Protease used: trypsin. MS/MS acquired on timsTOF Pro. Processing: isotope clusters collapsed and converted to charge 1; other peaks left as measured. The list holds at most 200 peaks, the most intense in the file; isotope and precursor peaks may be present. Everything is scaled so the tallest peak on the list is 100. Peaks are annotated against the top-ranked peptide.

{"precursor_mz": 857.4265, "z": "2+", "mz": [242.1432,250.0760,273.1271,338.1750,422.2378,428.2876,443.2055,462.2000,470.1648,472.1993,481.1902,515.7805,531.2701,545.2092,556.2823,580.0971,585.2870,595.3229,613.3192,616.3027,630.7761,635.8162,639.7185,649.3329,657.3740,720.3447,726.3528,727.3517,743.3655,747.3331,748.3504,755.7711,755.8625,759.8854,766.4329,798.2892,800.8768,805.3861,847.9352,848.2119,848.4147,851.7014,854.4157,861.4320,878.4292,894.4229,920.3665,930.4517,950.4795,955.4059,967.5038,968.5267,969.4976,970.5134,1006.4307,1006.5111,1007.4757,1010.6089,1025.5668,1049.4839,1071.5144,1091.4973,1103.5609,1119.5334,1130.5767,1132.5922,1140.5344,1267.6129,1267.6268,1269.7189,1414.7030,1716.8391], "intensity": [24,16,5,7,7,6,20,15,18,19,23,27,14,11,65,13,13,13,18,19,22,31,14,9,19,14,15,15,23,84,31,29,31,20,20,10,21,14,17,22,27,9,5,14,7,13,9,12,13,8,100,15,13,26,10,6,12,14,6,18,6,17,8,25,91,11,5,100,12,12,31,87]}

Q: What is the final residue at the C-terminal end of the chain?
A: R, that is, arginine.

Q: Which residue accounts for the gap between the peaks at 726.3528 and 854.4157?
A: For a gap of 128.0629, the match is glutamine (Q), with residue mass 128.0586.

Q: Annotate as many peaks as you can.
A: 595.3229 y5, 726.3528 y6, 854.4157 y7, 967.5038 y8, 1130.5767 y9, 1267.6268 y10, 1414.7030 y11, 743.3655 y12²⁺, 800.8768 y13²⁺, 747.3331 b6, 1119.5334 b9, 950.4795 y8-NH3, 848.4147 parent-H2O²⁺

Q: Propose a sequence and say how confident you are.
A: IDAFHYIQMGTVYR
Match probability: 0.99

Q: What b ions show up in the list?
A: b6 and b9.

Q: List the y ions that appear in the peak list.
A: y5, y6, y7, y8, y9, y10, y11, y12 and y13.